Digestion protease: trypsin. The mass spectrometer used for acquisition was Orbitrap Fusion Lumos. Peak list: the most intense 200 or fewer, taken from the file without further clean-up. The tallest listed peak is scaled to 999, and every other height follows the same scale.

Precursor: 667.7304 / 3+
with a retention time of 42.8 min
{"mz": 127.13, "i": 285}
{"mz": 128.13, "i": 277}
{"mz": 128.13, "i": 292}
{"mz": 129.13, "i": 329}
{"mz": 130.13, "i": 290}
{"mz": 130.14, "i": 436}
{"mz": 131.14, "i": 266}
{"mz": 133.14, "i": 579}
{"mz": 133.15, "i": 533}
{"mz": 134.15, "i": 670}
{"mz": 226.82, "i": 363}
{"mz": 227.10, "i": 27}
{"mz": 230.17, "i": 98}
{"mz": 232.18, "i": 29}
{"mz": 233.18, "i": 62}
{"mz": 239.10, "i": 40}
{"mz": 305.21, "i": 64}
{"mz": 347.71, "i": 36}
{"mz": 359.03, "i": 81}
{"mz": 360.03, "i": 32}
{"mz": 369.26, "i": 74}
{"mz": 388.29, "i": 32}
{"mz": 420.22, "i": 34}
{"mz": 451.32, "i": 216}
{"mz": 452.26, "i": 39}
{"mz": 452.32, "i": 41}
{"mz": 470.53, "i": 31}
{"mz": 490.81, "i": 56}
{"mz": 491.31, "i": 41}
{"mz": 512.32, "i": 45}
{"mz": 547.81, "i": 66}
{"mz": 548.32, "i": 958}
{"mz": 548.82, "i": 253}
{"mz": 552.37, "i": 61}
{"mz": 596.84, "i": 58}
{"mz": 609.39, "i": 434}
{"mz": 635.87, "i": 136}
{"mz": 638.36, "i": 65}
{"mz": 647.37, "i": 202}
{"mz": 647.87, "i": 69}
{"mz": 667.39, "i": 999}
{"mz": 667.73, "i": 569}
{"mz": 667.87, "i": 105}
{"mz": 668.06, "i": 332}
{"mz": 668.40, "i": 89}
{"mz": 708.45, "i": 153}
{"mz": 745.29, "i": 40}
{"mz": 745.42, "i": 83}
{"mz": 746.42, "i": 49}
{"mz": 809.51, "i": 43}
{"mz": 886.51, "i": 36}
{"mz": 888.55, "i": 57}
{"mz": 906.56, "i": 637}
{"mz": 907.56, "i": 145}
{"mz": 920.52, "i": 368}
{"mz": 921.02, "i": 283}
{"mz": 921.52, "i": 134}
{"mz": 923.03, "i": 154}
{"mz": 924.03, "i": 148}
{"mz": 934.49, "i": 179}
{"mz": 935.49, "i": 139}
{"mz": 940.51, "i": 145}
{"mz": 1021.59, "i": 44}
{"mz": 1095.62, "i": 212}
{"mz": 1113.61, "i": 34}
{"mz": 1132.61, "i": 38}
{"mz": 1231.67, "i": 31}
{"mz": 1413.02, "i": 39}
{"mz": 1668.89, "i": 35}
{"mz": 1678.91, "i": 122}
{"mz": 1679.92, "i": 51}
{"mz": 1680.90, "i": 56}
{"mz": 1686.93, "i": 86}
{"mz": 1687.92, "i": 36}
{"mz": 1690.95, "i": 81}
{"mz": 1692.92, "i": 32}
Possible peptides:
- [TMTpro]-K[TMTpro]NEDPTVGTK[TMTpro]	0.99
Modifications: a TMTpro tag on the N-terminus, a TMTpro tag on K1 and a TMTpro tag on K10; Mass error: -1.5 ppm; Matched intensity: 66%; Bond coverage: 8 of 9; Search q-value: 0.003; From protein: Major outer membrane protein (Bd0427, Q6MQN4); Position in protein: 140-149; Order not shown by the fragments: N2-E3
Marked peaks:
451.32,y1
552.37,y2
609.39,y3
708.45,y4
809.51,y5
906.56,y6
1021.59,y7
369.26,b1 2+
490.81,b3 2+
1095.62,b4
548.32,b4 2+
596.84,b5 2+
647.37,b6 2+
888.55,y6-H2O
1132.61,y8-H2O
638.36,b6-H2O 2+
667.73,precursor 3+
305.21,intact tag
127.13,reporter ion
128.13,reporter ion
128.13,reporter ion
129.13,reporter ion
130.13,reporter ion
130.14,reporter ion
131.14,reporter ion
133.14,reporter ion
133.15,reporter ion
134.15,reporter ion
452.32,y1 iso1
491.31,b3 2+ iso1
548.82,b4 2+ iso1
647.87,b6 2+ iso1
668.06,precursor 3+ iso1
668.40,precursor 3+ iso2
907.56,y6 iso1